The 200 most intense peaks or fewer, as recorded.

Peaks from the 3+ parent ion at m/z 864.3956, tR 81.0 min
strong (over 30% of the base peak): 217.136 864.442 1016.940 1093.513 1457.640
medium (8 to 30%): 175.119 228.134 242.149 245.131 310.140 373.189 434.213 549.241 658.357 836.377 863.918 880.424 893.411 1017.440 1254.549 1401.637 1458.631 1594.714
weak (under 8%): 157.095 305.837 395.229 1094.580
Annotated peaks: 175.12 is y1 +R, 434.21 is y3 +C(+57.02)V, 549.24 is y4 +D, 836.38 is y7 +TSV, 893.41 is y8 +G, 1093.51 is y10 +SL, 1457.64 is y13 +GFC(+57.02), 1594.71 is y14 +H, 1016.94 is y18++, 245.13 is b2 +MI, 373.19 is b3 +Q, 217.14 is a2, 228.13 is QV internal, 242.15 is IQ internal, 310.14 is PPD internal, 1017.44 is y18++ isotope, 1458.63 is y13 isotope
Suggested sequence: MIQVSPPDEHGFC(+57.02)SLGTSVDC(+57.02)VR [very high]
Calculated mass: 2590.1614 Da; Error: +1.4 ppm; Explained intensity: 66%; Bond coverage: 11 of 22; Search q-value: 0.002; Source protein: Acetyl-CoA hydrolase/transferase N-terminal domain-containing protein (g.36013, A0A1B6F135); Residues: 166-188; Precursor neutral mass: 2590.165 Da; Termini: one end was not made by the enzyme; Order taken from the database: M1-I2, V4-S5, P6-E9, G11-C13, S14-L15, T17-V19, C21-V22

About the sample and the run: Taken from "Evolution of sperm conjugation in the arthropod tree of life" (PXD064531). The digestion used trypsin. Instrument: Orbitrap Fusion Lumos.